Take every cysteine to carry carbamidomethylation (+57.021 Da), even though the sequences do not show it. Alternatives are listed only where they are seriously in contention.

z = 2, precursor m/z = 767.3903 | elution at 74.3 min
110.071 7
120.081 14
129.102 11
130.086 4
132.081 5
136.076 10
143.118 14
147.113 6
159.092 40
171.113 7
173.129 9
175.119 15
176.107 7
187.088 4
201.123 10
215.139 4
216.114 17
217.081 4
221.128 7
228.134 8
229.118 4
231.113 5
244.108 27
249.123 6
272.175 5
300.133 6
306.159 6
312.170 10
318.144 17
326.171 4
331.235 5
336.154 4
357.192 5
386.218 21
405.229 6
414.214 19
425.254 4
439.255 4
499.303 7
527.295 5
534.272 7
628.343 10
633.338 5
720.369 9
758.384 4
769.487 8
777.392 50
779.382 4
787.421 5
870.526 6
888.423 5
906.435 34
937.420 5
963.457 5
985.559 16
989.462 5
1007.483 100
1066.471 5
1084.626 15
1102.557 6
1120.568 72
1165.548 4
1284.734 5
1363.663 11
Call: GIGWLTEGSVEVMR
Assignment confidence: 99%
Mods: none; Theoretical neutral mass: 1532.7657 Da; Precursor mass error: +0.2 ppm; Share of listed intensity explained: 69%; Cleavages seen: 12 of 13; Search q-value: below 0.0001; Taxon: Mus musculus; Measured neutral mass: 1532.766 Da; Residues the ladder does not order: G1-I2
Annotation: 143.118 a2, 159.092 W immonium, 171.113 b2, 175.119 y1, 201.123 internal-VE-CO, 215.139 internal-LT, 216.114 internal-GW-CO, 228.134 b3, 229.118 internal-VE, 244.108 internal-GW, 306.159 y2, 357.192 internal-IGW, 386.218 a4, 405.229 y3, 414.214 b4, 499.303 a5, 527.295 b5, 534.272 y4, 628.343 b6, 633.338 y5, 720.369 y6, 758.384 p-H2O++, 777.392 y7, 888.423 y8-H2O, 906.435 y8, 1007.483 y9, 1102.557 y10-H2O, 1120.568 y10, 1363.663 y12
Looks chimeric with: FTSIVDTPEVILAK (2+, m/z 766.93): 147.113 y1, 249.123 b2, 331.235 y3, 336.154 b3, 769.487 y7, 870.526 y8, 985.559 y9, 1084.626 y10, 1284.734 y12

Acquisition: Biological source: Mus musculus. Cleavage enzyme: trypsin. Fragmentation: HCD; instrument: Q Exactive HF.